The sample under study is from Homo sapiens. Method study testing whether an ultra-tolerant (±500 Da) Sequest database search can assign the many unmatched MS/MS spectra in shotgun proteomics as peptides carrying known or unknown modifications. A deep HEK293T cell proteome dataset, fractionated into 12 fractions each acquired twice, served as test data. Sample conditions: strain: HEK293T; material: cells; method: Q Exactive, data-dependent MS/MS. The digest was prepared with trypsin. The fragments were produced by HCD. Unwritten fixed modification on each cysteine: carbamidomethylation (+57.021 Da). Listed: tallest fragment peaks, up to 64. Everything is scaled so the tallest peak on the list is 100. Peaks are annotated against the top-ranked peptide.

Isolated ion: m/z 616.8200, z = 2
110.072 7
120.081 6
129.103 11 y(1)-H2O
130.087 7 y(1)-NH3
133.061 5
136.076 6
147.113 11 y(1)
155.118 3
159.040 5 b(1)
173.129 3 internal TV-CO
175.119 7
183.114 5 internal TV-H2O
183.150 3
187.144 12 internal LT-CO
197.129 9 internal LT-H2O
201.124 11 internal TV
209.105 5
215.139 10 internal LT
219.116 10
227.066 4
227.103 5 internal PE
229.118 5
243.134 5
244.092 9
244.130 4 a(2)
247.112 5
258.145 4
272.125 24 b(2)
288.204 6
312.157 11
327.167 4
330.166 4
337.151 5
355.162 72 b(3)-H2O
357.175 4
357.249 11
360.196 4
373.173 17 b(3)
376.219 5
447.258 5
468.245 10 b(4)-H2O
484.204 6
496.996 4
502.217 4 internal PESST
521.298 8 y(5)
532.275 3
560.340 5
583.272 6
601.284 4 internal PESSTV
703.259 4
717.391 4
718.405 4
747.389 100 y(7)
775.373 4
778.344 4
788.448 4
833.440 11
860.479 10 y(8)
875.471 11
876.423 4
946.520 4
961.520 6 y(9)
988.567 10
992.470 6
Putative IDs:
1) [Carbamyl]-DLTIPESSTVK [0.90]
Modified residues: carbamylation on the N-terminus
Molecular formula: C52H89N13O21
Calculated mass: 1231.6296 Da
Precursor error: -3.4 ppm
Share of listed intensity explained: 60%
Bond coverage: 6 of 10
Neutral mass: 1231.625 Da